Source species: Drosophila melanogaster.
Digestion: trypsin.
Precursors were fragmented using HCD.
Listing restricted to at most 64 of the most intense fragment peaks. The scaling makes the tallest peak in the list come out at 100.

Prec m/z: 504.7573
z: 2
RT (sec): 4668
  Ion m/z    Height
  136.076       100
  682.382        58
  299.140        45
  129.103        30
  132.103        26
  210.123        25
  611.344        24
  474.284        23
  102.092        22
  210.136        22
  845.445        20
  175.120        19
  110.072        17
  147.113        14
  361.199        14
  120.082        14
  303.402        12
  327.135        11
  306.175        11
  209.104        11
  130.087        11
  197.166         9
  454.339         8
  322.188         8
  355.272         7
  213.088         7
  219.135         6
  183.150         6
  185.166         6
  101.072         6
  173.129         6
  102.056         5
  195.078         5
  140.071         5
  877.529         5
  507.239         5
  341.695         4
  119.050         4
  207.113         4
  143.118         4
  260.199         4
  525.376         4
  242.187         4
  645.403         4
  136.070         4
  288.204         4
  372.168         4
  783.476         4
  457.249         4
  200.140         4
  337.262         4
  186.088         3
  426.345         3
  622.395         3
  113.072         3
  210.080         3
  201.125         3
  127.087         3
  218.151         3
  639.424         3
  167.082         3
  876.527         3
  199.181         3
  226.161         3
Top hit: YYAHIWR
How sure: almost certain, 99%
PTMs: none; Formula: C50H65N13O10; Calculated mass: 1007.4977 Da; Precursor mass error: +2.3 ppm; Bonds covered: 6 of 6; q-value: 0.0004; Precursor neutral mass: 1007.500 Da; Residues whose order the peaks leave open: none
Peak assignments:
immonium Y 136.076
y5 682.382
a2 299.140
y4 611.344
y3 474.284
y6 845.445
y1 175.120
immonium H 110.072
y2 361.199
b2 327.135
y4++ 306.175
internal-AH 209.104
internal-AHI 322.188
y5++ 341.695
internal-YAH 372.168